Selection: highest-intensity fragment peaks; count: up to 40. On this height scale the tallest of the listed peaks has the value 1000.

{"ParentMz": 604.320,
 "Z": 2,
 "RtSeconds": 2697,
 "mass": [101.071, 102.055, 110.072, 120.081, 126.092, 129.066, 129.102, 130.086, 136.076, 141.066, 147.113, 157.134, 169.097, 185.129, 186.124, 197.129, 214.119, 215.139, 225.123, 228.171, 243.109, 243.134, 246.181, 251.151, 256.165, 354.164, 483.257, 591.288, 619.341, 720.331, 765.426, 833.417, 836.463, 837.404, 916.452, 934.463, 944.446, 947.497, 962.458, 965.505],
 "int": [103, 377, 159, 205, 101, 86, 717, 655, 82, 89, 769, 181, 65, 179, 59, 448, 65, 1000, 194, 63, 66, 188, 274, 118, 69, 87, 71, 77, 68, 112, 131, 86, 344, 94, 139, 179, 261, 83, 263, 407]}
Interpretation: ELEAFRSEVK
Certainty: 99%
Next best: -
From protein: A-kinase anchor protein 9 (Akap9, Q70FJ1); Species: Mus musculus; Stretches of unproven order: E1-L2, F5-S7
Labelled peaks: 147.113: y1; 246.181: y2; 765.426: y6; 836.463: y7; 965.505: y8; 483.257: y8++; 243.134: b2; 833.417: b7; 962.458: b8; 129.102: y1-H2O; 130.086: y1-NH3; 228.171: y2-H2O; 947.497: y8-H2O; 225.123: b2-H2O; 354.164: b3-H2O; 944.446: b8-H2O; 102.055: a1; 215.139: a2; 934.463: a8; 120.081: immonium F

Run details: Material from Mus musculus was analysed. Sample conditions: fraction: SAX fraction pH 11. The proteins underwent trypsin digestion. Fragmentation was carried out by HCD.